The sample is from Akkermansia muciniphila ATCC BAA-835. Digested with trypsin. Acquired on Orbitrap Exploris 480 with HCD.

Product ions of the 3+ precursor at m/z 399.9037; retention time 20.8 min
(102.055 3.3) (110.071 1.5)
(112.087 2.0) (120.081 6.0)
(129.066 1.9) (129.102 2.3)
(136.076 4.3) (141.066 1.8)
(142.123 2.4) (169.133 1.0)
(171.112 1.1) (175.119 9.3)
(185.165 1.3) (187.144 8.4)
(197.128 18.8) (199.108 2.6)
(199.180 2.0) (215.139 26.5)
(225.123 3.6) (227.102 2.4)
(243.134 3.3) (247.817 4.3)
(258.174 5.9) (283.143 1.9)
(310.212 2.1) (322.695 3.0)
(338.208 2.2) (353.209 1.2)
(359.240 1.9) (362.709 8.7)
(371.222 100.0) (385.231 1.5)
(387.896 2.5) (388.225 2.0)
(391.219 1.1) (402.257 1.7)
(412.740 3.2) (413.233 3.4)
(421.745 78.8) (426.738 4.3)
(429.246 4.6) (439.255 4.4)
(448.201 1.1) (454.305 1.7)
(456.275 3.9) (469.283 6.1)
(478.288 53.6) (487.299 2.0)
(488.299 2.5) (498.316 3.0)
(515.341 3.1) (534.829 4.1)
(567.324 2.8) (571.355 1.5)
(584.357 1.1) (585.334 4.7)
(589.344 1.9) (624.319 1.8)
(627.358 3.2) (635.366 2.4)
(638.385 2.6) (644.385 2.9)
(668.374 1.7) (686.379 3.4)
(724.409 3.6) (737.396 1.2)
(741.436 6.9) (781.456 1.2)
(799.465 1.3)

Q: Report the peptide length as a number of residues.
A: The peptide has 10 residues.

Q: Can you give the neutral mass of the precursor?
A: A neutral mass of 1196.689 Da follows from (m/z − 1.00728) × 3.

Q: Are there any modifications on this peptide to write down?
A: None.

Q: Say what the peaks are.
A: y1 175.119; y3 402.257; y4 515.341; y4^2 258.174; y5 644.385; y5^2 322.695; y6 741.436; y6^2 371.222; y7^2 421.745; y8^2 478.288; y9^2 534.829; b2 243.134; y3-NH3 385.231; y4-NH3 498.316; y5-NH3 627.358; y6-NH3 724.409; y6-NH3^2 362.709; y7-H2O^2 412.740; y7-NH3^2 413.233; y8-H2O^2 469.283; b2-H2O 225.123; b3-H2O 338.208; b4-H2O 439.255; a1 102.055; a2 215.139; int(TP-CO) 171.112; int(TP) 199.108; int(PE) 227.102; int(PELAR) 567.324; R-NH3 immonium 112.087

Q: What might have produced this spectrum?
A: ELITPELARR (confidence 0.99)